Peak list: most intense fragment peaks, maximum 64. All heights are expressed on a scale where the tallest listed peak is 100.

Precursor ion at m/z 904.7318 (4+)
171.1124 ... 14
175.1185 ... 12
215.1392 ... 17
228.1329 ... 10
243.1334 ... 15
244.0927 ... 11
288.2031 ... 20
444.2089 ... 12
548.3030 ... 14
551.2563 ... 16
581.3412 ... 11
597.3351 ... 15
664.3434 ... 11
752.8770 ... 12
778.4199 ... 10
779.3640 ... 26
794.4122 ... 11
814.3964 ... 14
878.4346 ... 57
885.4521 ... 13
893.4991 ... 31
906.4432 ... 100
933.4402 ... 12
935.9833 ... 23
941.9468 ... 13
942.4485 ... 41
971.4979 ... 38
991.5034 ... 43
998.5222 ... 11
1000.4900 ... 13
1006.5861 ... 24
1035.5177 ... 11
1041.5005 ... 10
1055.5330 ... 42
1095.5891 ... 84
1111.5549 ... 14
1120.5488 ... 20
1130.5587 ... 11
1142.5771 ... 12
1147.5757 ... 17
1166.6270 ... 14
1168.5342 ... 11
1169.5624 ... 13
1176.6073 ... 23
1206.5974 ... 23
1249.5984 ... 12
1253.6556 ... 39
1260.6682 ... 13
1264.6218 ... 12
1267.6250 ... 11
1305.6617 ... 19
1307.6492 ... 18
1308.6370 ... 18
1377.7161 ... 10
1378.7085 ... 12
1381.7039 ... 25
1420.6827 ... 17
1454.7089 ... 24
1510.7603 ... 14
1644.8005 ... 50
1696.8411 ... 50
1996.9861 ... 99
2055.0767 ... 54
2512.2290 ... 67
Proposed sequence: VPALLVDGQIVSDSLIIADYLDESHSQRPLHSK - 90%
Theoretical neutral mass: 3614.8944 Da; Intensity explained: 23%; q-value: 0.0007
Labelled peaks: y5 at 581.3412 | y10 at 1176.6073 | y11 at 1305.6617 | y12 at 1420.6827 | y14 at 1696.8411 | y15^2 at 906.4432 | y16^2 at 941.9468 | y19^2 at 1111.5549 | y26^2 at 1454.7089 | b9 at 893.4991 | b10 at 1006.5861 | y16-NH3^2 at 933.4402 | b14-NH3 at 1377.7161 | b14-NH3 13C at 1378.7085

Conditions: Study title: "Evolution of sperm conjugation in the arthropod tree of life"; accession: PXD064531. Conditions of this sample: organism: Cuerna striata; material: spermatostyles (pooled from several males); extract: SDS-PAGE gel slice, in-gel tryptic digest; fraction: gel slice 2. Digestion: trypsin. The data come from Orbitrap Fusion Lumos.